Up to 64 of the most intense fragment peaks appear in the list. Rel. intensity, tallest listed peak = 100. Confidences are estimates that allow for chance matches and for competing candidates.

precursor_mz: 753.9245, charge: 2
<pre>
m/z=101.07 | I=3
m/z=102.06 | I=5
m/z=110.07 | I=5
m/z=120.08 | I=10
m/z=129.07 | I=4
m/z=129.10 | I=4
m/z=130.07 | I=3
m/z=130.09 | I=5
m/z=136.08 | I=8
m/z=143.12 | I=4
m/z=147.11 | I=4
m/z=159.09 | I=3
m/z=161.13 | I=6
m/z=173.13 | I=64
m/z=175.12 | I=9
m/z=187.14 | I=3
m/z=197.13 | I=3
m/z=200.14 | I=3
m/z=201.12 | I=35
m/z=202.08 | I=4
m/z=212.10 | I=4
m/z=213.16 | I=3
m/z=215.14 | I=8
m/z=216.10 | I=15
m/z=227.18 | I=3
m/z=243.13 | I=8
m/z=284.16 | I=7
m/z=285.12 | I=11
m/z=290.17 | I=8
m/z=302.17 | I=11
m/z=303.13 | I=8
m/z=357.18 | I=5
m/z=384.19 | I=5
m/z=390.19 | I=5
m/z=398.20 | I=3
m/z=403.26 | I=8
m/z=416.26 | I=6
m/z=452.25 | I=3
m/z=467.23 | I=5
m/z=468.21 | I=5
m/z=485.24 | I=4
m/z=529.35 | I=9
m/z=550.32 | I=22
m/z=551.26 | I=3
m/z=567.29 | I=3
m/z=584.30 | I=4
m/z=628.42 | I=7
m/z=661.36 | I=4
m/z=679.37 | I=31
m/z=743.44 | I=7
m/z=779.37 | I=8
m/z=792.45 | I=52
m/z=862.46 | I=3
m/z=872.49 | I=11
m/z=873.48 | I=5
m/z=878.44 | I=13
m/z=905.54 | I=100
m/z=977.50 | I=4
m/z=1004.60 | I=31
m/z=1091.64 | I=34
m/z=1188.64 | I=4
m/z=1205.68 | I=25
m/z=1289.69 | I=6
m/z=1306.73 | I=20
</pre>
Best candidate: SLTNSVLIEFLE[Methyl]K
Confidence in the match: highly likely, 90%
Modified residues: methylation on E12 | Mass error: +0.2 ppm | Bond coverage: 11 of 12 | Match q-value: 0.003 | Order not shown by the fragments: S1-L2
Labelled peaks: 102.06 -> imm E, 120.08 -> imm F, 129.10 -> y1-H2O, 130.09 -> y1-NH3, 147.11 -> y1, 173.13 -> a2, 187.14 -> int(LT-CO), 197.13 -> int(LT-H2O), 201.12 -> b2, 202.08 -> int(NS), 213.16 -> int(VL), 215.14 -> int(LT), 216.10 -> int(TN), 227.18 -> int(LI), 243.13 -> int(IE), 284.16 -> b3-H2O, 285.12 -> int(TNS-H2O), 290.17 -> y2, 302.17 -> b3, 303.13 -> int(TNS), 398.20 -> b4-H2O, 403.26 -> y3, 485.24 -> b5-H2O, 550.32 -> y4, 584.30 -> b6-H2O, 661.36 -> y5-H2O, 679.37 -> y5, 792.45 -> y6, 905.54 -> y7, 1004.60 -> y8, 1091.64 -> y9, 1205.68 -> y10, 1306.73 -> y11

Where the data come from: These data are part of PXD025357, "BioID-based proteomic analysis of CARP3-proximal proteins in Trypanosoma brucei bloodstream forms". Sample species: Trypanosoma brucei. Sample conditions: material: cells; time: bloodstream form. Digestion: trypsin. Instrument used: Q Exactive. Where isotope peaks gave a fragment's charge, it was converted to its singly charged m/z.